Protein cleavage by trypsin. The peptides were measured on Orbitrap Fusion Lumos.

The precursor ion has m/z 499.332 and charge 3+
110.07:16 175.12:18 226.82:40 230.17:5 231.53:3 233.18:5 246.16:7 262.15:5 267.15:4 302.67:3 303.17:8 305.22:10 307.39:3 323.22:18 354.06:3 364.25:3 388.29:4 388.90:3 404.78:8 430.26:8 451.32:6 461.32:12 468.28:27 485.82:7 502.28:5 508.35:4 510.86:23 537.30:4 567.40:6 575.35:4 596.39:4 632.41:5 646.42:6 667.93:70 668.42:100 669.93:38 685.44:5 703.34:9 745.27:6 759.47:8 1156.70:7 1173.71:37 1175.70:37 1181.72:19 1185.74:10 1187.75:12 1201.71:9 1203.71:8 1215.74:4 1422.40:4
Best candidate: [TMTpro]-K[TMTpro]AIVITSR
Match probability: 90%
Other candidates: none
Modified residues: a TMTpro tag on the N-terminus and a TMTpro tag on K1
Chemical formula: C55[13C]14H124N14[15N]4O17
Explained intensity: 14%
Bonds covered: 7 of 7
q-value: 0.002
Fragment matches: y1 175.12, y2 262.15, y5 575.35, y7 759.47, b2++ 404.78, b3++ 461.32, b4++ 510.86, b5++ 567.40, whole tag 305.22